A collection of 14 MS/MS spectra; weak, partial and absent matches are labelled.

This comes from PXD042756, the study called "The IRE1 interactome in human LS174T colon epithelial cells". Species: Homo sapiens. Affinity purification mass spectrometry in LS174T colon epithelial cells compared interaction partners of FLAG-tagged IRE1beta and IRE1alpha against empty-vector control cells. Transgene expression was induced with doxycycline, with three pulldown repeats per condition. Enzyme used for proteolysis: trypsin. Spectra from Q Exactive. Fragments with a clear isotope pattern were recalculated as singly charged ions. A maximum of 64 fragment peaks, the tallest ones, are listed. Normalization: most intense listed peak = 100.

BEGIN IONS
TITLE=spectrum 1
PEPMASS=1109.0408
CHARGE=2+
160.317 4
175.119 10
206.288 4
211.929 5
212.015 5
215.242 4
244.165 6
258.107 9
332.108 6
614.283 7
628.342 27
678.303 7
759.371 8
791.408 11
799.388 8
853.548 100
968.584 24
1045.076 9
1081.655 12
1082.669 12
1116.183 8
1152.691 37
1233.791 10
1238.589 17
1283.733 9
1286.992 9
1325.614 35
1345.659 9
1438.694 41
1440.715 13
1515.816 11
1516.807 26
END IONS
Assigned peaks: 175.119 is y1, 853.548 is y7, 968.584 is y8, 1081.655 is y9, 1152.691 is y10, 1283.733 is y11, 258.107 is b3, 332.108 is int. SED
Match: GEASEDLCEMALDPELLLLR
Conf.: 0.90
Mods: none
Molecular formula: C94H157N23O34S2
Taxon: Homo sapiens

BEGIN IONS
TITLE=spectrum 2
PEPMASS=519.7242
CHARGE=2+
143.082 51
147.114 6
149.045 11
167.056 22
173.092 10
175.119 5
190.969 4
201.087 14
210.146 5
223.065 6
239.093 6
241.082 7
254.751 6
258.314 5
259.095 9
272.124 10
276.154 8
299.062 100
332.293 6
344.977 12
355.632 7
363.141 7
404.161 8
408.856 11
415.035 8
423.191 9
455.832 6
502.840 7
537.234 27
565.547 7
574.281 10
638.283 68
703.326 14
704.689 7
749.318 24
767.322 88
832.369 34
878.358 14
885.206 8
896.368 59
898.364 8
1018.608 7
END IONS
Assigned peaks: 147.114 is y1, 276.154 is y2, 423.191 is y3, 537.234 is y4, 638.283 is y5, 767.322 is y6, 896.368 is y7, 143.082 is b2, 272.124 is b3, 574.281 is y5-CH4SO, 703.326 is y6-CH4SO, 749.318 is y6-H2O, 832.369 is y7-CH4SO, 878.358 is y7-H2O, 173.092 is int. AE-CO, 201.087 is int. AE, 241.082 is int. EE-H2O, 259.095 is int. EE
Match: AAEETNM(ox)EK
Conf.: 0.99
Mods: oxidation on M7
Molecular formula: C40H67N11O19S
Taxon: Homo sapiens

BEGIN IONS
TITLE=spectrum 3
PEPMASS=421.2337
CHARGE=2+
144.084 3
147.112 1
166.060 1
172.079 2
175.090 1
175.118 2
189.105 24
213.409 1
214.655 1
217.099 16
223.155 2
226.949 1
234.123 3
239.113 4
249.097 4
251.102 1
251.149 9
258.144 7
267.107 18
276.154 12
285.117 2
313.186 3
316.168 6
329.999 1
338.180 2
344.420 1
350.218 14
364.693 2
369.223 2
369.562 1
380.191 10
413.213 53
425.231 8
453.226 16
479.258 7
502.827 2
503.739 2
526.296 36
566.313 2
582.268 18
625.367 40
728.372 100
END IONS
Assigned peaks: 147.112 is y1, 276.154 is y2, 413.213 is y3, 526.296 is y4, 625.367 is y5, 313.186 is y5²⁺, 728.372 is y6, 364.693 is y6²⁺, 217.099 is b2, 316.168 is b3, 566.313 is b5, 258.144 is y2-H2O, 189.105 is a2, 223.155 is int. LH-CO, 239.113 is int. HE-CO, 249.097 is int. HE-H2O, 251.149 is int. LH, 267.107 is int. HE, 350.218 is int. VLH, 380.191 is int. LHE, 453.226 is int. CVLH, 479.258 is int. VLHE
Match: LCVLHEK
Conf.: 0.99
Mods: none
Molecular formula: C37H64N10O10S

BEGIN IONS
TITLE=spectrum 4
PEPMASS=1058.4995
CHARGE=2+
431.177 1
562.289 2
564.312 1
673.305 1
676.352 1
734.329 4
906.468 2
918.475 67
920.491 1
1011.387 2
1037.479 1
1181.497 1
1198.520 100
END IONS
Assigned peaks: 1198.520 is y10, 562.289 is b5, 918.475 is b9, 1181.497 is y10-NH3
Match: TSIM(ox)LGLGENDEQVYATMK
Conf.: 0.50

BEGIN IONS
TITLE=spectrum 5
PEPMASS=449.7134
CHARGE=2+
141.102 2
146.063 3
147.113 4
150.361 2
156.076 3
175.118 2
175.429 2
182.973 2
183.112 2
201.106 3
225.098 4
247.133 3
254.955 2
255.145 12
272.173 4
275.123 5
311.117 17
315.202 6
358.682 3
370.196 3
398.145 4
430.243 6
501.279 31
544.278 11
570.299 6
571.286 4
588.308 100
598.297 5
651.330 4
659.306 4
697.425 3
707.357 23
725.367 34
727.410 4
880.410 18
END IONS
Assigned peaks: 175.118 is y1, 272.173 is y2, 430.243 is y4, 501.279 is y5, 588.308 is y6, 725.367 is y7, 311.117 is b2, 398.145 is b3, 255.145 is y2-NH3, 570.299 is y6-H2O, 571.286 is y6-NH3, 707.357 is y7-H2O, 146.063 is a1, 225.098 is int. HS
Match: (ac)-MHSAGTPR
Conf.: 0.99
Mods: acetylation on the N-terminus
Molecular formula: C36H59N13O12S
Taxon: Homo sapiens

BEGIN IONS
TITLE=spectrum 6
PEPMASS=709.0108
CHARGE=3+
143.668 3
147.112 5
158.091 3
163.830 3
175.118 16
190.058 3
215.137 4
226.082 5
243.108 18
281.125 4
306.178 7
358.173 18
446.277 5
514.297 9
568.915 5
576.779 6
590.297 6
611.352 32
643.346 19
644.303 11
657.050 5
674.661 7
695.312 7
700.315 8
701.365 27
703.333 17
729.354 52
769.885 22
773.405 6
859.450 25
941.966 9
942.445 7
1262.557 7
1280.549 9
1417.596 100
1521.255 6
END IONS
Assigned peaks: 175.118 is y1, 514.297 is y4, 611.352 is y5, 306.178 is y5²⁺, 701.365 is y14²⁺, 769.885 is y15²⁺, 941.966 is y18²⁺, 243.108 is b2, 1280.549 is b13, 1417.596 is b14, 158.091 is y1-NH3, 226.082 is b2-NH3, 1262.557 is b13-H2O, 700.315 is b14-H2O²⁺, 703.333 is precursor-NH3³⁺
Match: NQDTQHGVANGASHPPPLER
Conf.: 0.90
Mods: none
Molecular formula: C88H137N31O31
Taxon: Homo sapiens

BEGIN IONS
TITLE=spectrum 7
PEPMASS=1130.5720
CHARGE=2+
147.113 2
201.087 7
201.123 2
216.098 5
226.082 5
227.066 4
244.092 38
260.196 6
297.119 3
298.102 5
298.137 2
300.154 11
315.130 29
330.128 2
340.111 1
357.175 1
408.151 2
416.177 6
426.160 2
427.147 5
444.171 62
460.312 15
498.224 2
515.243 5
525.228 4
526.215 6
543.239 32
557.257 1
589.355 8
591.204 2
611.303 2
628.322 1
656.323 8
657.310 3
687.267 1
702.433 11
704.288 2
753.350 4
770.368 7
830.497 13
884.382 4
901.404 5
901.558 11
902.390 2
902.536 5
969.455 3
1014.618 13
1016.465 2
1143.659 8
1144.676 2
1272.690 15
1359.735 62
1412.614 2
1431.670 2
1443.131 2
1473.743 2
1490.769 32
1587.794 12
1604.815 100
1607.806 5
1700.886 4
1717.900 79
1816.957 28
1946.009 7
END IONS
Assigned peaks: 147.113 is y1, 260.196 is y2, 460.312 is y4, 589.355 is y5, 702.433 is y6, 830.497 is y7, 1014.618 is y9, 1143.659 is y10, 1272.690 is y11, 1359.735 is y12, 1490.769 is y13, 1604.815 is y14, 1717.900 is y15, 1816.957 is y16, 1946.009 is y17, 244.092 is b2, 315.130 is b3, 444.171 is b4, 543.239 is b5, 656.323 is b6, 770.368 is b7, 901.404 is b8, 1473.743 is y13-NH3, 1587.794 is y14-NH3, 1700.886 is y15-NH3, 226.082 is b2-H2O, 227.066 is b2-NH3, 297.119 is b3-H2O, 298.102 is b3-NH3, 426.160 is b4-H2O, 427.147 is b4-NH3, 525.228 is b5-H2O, 526.215 is b5-NH3, 884.382 is b8-NH3, 216.098 is a2, 416.177 is a4, 515.243 is a5, 201.087 is int. EA, 201.123 is int. SI, 300.154 is int. AEV, 330.128 is int. EAE
Match: NEAEVINMSEELAQLESILK
Conf.: 0.99
Mods: none
Molecular formula: C96H162N24O36S
Taxon: Homo sapiens

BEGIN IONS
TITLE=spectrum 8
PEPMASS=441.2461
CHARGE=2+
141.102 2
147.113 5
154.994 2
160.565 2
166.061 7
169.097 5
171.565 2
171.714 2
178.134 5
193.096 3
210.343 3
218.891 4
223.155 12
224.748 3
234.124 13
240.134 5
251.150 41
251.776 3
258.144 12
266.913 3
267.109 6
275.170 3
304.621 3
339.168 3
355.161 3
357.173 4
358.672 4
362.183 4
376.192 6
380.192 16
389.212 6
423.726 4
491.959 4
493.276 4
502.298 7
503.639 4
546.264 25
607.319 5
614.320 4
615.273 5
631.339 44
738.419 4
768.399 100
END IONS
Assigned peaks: 147.113 is y1, 275.170 is y2, 389.212 is y3, 502.298 is y4, 631.339 is y5, 768.399 is y6, 251.150 is b2, 380.192 is b3, 493.276 is b4, 607.319 is b5, 258.144 is y2-NH3, 376.192 is y6-NH3²⁺, 362.183 is b3-H2O, 223.155 is a2, 267.109 is int. HE, 339.168 is int. ELN-H2O, 357.173 is int. ELN
Match: LHELNQK
Conf.: 0.99
Mods: none
Molecular formula: C38H64N12O12
Taxon: Homo sapiens

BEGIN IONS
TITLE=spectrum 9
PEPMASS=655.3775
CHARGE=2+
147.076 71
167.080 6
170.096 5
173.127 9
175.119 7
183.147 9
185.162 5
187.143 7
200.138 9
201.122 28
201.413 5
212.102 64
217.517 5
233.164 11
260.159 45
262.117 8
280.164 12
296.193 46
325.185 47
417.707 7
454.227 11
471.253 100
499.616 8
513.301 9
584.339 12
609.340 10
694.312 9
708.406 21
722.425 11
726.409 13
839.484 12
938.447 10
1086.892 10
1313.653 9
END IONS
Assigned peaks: no ion series assigned
Match: none found

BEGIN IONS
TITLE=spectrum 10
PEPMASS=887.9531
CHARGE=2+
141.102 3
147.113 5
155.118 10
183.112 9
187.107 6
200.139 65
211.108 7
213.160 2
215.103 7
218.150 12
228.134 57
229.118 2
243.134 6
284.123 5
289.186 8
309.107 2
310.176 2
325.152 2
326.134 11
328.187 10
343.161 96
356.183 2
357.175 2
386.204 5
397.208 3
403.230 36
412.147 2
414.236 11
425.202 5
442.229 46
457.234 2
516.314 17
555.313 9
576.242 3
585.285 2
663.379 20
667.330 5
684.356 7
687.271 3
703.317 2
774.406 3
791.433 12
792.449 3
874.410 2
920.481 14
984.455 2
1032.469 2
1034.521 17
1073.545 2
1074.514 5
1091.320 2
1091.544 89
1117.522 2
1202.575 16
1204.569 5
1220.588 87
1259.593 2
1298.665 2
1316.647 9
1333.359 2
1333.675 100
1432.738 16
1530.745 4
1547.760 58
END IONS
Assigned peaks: no ion series assigned
Match: unknown

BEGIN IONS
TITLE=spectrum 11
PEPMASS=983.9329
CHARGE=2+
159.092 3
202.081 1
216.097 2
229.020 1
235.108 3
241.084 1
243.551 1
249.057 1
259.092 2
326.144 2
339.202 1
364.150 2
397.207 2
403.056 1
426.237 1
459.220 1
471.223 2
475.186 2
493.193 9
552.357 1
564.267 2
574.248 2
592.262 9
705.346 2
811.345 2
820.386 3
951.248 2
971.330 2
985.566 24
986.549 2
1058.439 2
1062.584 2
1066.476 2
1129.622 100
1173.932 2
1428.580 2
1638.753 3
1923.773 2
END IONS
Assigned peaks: 235.108 is b2, 364.150 is b3, 493.193 is b4, 475.186 is b4-H2O
Match: FSEEEIYM(ox)LMEKDMR
Conf.: 0.15
Also possible: FSEEEIYMLM(ox)EKDMR - 0.10; FSEEEIYMLMEKDM(ox)R - 0.05
Positional isomers that this scan does not fully resolve.

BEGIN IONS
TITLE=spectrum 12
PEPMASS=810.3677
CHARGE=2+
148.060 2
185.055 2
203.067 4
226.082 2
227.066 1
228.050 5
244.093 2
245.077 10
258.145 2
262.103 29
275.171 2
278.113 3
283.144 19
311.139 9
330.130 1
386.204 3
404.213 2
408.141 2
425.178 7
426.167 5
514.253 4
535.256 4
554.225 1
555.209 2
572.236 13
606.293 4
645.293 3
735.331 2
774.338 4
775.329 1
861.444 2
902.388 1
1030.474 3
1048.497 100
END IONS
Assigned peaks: no ion series assigned
Match: unassigned

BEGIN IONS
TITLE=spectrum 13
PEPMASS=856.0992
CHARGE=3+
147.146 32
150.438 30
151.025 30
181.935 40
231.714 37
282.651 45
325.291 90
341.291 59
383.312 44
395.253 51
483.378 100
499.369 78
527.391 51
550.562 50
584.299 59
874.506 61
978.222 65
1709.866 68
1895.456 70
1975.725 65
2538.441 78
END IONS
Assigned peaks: no ion series assigned
Match: no confident match

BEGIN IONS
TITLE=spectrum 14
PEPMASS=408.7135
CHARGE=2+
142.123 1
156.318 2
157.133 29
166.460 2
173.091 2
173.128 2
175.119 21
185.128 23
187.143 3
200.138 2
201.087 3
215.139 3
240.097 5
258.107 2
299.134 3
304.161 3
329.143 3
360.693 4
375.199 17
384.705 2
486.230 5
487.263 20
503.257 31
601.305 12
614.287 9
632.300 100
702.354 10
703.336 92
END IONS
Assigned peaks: 175.119 is y1, 304.161 is y2, 375.199 is y3, 503.257 is y4, 632.300 is y5, 703.336 is y6, 185.128 is b2, 486.230 is y4-NH3, 614.287 is y5-H2O, 157.133 is a2, 173.091 is int. AE-CO, 201.087 is int. AE, 240.097 is int. EQ-H2O, 258.107 is int. EQ, 329.143 is int. AEQ
Match: LAEQAER
Conf.: 0.98
Mods: none
Molecular formula: C33H57N11O13